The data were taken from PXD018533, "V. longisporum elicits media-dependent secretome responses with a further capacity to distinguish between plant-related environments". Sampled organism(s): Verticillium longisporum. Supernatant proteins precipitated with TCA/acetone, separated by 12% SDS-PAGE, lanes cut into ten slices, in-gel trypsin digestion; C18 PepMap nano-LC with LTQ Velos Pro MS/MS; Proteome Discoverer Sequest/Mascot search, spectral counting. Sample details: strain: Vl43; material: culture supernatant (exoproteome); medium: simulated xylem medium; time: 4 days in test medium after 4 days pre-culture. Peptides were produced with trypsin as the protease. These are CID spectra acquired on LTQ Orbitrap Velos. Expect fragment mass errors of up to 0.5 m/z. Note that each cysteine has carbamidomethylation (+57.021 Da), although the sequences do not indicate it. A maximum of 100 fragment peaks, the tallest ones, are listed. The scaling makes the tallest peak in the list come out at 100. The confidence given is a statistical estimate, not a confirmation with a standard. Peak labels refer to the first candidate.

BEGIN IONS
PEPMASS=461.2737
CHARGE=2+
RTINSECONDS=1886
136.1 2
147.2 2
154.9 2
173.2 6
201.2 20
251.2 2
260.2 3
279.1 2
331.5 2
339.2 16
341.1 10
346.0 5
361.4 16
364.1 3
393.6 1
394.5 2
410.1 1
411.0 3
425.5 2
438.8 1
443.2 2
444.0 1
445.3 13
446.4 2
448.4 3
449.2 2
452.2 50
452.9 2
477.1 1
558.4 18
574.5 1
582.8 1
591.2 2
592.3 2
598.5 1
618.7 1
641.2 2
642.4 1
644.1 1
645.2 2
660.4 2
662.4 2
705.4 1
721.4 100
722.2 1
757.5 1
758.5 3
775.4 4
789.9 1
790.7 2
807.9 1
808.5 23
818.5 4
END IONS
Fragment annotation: {"147.2": "y1 +K", "260.2": "y2 +I", "445.3": "y4 +NA", "558.4": "y5 +I", "721.4": "y6 +Y", "361.4": "y6(2+)", "808.5": "y7 +S", "201.2": "b2 +LS", "364.1": "b3 +Y", "775.4": "b7", "758.5": "b7-NH3", "173.2": "a2", "452.2": "precursor-H2O(2+)", "136.1": "immonium Y", "446.4": "y4 13C", "722.2": "y6 13C"}
Best hit: LSYINAIK
P(correct): 0.99
Not ruled out: -
Mods: none | Elemental formula: C43H72N10O12 | Calculated mass: 920.5331 Da | Cleavages seen: 6 of 7 | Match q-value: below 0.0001 | Measured neutral mass: 920.533 Da | Order taken from the database: N5-A6